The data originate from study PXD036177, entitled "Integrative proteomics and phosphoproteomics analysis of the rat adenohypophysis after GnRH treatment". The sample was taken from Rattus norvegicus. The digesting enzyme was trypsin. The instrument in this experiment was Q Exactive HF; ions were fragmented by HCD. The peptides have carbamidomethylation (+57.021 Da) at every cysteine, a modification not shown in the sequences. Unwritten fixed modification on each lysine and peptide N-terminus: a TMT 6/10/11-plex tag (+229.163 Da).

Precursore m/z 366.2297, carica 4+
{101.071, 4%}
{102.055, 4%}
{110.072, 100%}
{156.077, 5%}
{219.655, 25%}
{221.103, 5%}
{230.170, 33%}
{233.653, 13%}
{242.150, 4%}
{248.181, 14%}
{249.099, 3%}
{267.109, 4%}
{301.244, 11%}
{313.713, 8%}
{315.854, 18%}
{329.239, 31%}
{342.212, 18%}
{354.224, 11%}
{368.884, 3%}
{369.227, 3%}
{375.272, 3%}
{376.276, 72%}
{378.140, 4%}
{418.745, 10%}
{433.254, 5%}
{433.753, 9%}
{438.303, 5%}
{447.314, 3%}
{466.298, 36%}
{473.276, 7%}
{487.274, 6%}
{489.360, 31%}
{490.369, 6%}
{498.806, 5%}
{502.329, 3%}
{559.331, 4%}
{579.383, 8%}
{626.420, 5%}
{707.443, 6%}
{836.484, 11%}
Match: VHLQEHLK (0.99)
Elemental formula: C61[13C]8H114N16[15N]2O16
Calculated mass: 1460.8869 Da
Precursor error: +1.9 ppm
Intensity explained: 79%
Source protein: Metaxin (Mtx3, A0ABK0LPS2)
Residues: 217-224
Matched peaks: 110.07 is H immonium | 376.28 is y1 | 466.30 is b2 | 230.17 is intact tag | 489.36 is y2 | 329.24 is b1 | 233.65 is b2++ | 836.48 is b5 | 354.22 is b4++ | 301.24 is a1 | 418.75 is b5++ | 433.75 is y5-NH3++ | 579.38 is b3 | 313.71 is y3++ | 707.44 is b4 | 487.27 is b6++ | 438.30 is a2 | 626.42 is y3 | 498.81 is y6++ | 433.25 is y5-H2O++ | 102.06 is E immonium | 101.07 is Q immonium | 267.11 is int EH | 242.15 is int LQ | 249.10 is int EH-H2O | 369.23 is y4-H2O++